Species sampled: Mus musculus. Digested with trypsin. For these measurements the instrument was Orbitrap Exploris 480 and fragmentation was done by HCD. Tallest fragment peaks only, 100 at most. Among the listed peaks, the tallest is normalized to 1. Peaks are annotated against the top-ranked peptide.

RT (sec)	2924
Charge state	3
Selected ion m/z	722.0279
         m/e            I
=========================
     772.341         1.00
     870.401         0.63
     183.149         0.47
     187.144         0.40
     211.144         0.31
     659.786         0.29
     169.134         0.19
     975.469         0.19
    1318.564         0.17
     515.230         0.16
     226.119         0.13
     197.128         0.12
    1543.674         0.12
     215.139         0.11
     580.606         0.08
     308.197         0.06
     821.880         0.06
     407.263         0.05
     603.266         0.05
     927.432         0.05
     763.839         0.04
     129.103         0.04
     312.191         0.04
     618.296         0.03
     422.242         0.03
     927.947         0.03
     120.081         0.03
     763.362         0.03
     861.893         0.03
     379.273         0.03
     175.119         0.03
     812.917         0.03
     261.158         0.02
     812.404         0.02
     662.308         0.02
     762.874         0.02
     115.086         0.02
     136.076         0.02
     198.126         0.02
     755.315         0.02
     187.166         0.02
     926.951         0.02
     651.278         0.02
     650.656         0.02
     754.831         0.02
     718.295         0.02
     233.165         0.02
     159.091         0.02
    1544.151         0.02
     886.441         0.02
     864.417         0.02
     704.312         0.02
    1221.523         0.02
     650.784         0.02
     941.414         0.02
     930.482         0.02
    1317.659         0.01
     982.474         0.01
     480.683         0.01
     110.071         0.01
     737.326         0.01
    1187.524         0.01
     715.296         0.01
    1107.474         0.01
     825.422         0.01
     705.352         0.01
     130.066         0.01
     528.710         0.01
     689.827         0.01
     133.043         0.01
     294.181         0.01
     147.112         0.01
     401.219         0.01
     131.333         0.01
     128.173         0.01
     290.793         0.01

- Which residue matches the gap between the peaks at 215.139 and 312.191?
  The observed gap, 97.052, agrees with the residue mass of proline (P), 97.053.

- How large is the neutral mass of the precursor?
  That works out to 2163.062 Da: (m/z − 1.00728) × 3.

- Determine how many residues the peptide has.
  19 amino acid residues.

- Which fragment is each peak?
  y1 +R at 175.119; y5 at 603.266; y6 +D at 718.295; y9 +TC(+57.02)K at 1107.474; y10 +N at 1221.523; y11 +P at 1318.564; y11^2 at 659.786; y13 +PQ at 1543.674; y13^2 at 772.341; y14^2 +V at 821.880; y15^2 +P at 870.401; y16^2 +L at 926.951; y16^3 at 618.296; y17^2 +P at 975.469; b2 +TI at 215.139; b3 +P at 312.191; y11-H2O^2 at 650.784; y11-NH3^2 at 651.278; y12-NH3^2 at 715.296; y15-NH3^2 at 861.893; b2-H2O at 197.128; b3-H2O at 294.181; b4-H2O at 407.263; a2 at 187.144; internal IP-CO at 183.149; internal IP at 211.144; internal PQ at 226.119; internal PLP at 308.197; internal PVPQ at 422.242; immonium C(cam) at 133.043

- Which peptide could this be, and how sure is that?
  TIPLPVPQPNTC(+57.02)KDNGPC(+57.02)R 99%